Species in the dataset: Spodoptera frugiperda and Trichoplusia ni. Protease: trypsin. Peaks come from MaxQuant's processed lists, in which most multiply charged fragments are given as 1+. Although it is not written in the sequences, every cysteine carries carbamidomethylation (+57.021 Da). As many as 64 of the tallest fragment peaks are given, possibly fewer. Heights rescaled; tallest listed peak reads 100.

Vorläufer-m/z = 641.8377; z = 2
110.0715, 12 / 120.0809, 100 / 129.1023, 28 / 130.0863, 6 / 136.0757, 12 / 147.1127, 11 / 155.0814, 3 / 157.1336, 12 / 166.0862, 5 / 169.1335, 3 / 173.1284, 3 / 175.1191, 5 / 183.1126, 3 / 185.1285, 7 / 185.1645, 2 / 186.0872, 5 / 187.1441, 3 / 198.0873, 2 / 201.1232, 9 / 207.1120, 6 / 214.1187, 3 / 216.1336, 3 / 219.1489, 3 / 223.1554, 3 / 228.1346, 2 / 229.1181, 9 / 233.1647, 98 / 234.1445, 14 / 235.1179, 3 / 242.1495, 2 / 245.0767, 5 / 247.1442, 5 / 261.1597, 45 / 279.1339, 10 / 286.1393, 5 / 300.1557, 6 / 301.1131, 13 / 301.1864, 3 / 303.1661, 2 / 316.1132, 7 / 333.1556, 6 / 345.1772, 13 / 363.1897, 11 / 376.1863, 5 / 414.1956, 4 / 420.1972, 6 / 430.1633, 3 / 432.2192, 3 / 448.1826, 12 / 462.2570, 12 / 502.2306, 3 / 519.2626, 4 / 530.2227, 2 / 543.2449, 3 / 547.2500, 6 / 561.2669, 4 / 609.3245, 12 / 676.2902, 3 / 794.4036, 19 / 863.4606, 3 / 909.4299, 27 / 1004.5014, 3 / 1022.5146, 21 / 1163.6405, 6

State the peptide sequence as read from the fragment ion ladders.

The 2+ precursor at m/z 641.8377 corresponds to a neutral mass of 1281.661 Da.

For the y series, read from the C-terminus and start from water plus a proton (19.018):
y1 147.1127: +128.0949 = K
y2 234.1445: +87.0318 = S
y3 363.1897: +129.0452 = E
y4 462.2570: +99.0673 = V
y5 609.3245: +147.0675 = F
y7 794.4036: +185.0791 = a gap (could be A + N, or G + Q, in either order)
y8 909.4299: +115.0263 = D
y9 1022.5146: +113.0847 = L/I
MH+ - last y ion: 260.15 = a gap (could be F + L/I, in either order)

That gives [260.15]LD[185.0791]FVESK; these steps do not settle the rest. Each L may be isoleucine.

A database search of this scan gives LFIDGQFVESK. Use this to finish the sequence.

260.15 = LF (calculated 260.152)
185.0791 = GQ (calculated 185.080)
Its calculated mass is 1281.661 Da, and the precursor gives 1281.661.

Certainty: confident, 99%
Peaks accounted for: 120.0809 = Imm-F, 233.1647 = a2, 261.1597 = b2, 129.1023 = y1-18, 909.4299 = y8, 1022.5146 = y9, 794.4036 = y7, 234.1445 = y2, 345.1772 = y3-18, 301.1131 = int(DGQ), 448.1826 = int(DGQF), 609.3245 = y5, 462.2570 = y4, 363.1897 = y3, 147.1127 = y1, 201.1232 = int(ID-28), 229.1181 = int(ID), 333.1556 = int(GQF), 130.0863 = y1-17, 247.1442 = int(FV), 376.1863 = int(FID), 186.0872 = int(GQ), 286.1393 = int(IDG), 414.1956 = int(IDGQ), 219.1489 = int(FV-28), 216.1336 = y2-18, 1004.5014 = y9-18